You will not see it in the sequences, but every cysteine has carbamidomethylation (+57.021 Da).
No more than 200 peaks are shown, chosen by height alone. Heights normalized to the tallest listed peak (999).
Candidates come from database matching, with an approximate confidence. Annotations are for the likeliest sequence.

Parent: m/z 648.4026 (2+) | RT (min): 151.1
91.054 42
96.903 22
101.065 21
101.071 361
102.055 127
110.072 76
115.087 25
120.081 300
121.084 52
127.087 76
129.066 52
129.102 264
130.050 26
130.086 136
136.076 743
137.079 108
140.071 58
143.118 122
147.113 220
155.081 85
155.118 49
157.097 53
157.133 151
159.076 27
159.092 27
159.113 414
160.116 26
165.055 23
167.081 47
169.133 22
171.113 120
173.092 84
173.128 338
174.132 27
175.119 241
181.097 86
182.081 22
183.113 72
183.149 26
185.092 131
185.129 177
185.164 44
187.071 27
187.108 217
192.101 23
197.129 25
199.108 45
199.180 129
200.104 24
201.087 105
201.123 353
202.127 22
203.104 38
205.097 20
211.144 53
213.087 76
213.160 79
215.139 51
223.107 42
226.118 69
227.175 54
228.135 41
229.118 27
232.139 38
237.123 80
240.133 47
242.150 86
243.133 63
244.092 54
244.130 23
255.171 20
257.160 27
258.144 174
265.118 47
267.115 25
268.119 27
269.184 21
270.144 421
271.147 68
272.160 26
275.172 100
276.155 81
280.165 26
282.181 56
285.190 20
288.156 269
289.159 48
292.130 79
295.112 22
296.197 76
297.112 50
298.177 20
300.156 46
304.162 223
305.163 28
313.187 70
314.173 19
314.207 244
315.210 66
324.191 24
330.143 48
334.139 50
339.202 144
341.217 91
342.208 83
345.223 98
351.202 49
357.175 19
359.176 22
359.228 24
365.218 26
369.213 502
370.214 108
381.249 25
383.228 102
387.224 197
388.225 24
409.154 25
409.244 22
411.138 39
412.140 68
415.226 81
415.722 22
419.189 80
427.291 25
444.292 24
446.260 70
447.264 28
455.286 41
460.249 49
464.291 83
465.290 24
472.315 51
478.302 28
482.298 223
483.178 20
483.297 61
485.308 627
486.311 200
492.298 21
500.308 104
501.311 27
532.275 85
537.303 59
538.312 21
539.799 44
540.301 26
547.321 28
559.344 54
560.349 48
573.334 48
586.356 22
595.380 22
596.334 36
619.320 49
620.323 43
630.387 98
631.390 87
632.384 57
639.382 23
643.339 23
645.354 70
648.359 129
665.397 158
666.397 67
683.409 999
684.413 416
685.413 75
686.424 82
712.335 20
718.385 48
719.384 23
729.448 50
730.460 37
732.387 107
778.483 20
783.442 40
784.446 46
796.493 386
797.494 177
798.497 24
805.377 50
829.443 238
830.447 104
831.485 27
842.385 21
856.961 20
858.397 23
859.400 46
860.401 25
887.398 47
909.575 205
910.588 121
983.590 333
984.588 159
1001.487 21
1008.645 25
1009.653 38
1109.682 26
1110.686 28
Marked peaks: immonium Q 101.071 | y1-H2O 129.102 | y1-NH3 130.086 | y1 147.113 | a2 159.113 | a2 13C 160.116 | b2 187.108 | y2-H2O 257.160 | y2-NH3 258.144 | b3-H2O 270.144 | b3-H2O 13C 271.147 | y2 275.172 | b3 288.156 | b3 13C 289.159 | internal-TVL-H2O 296.197 | internal-TVL 314.207 | internal-TVL 13C 315.210 | internal-PLQ 339.202 | y6^2+ 342.208 | a4 359.228 | b4-H2O 369.213 | b4-H2O 13C 370.214 | b4 387.224 | b4 13C 388.225 | internal-IPTP 409.244 | internal-TVLI 427.291 | a5 472.315 | b5-H2O 482.298 | b5-H2O 13C 483.297 | y4 485.308 | y4 13C 486.311 | b5 500.308 | b5 13C 501.311 | internal-PTPLQ 537.303 | y5 586.356 | b6-H2O 595.380 | y6-H2O 665.397 | y6-H2O 13C 666.397 | y6 683.409 | y6 13C 684.413 | y6 13C2 685.413 | y7-H2O 778.483 | y7 796.493 | y7 13C 797.494 | y7 13C2 798.497 | y8 909.575 | y9 1008.645
Top hit: SVTVLIPTPLQK
Confidence in the match: 99%
Modifications: none | Theoretical neutral mass: 1294.7860 Da | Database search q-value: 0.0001 | Order not shown by the fragments: S1-V2, P9-L10

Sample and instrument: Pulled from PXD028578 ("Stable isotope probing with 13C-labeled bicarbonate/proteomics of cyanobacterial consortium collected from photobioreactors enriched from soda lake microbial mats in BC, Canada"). Sample details: organism: cyanobacterial consortium (Candidatus Phormidium alkaliphilum with heterotrophic bacteria); material: cell pellet; treatment: 13C-bicarbonate (2% 13C); setting: stirred photobioreactor, 16:8 h light:dark. Digestion of the proteins employed trypsin. Acquired on Q Exactive with HCD.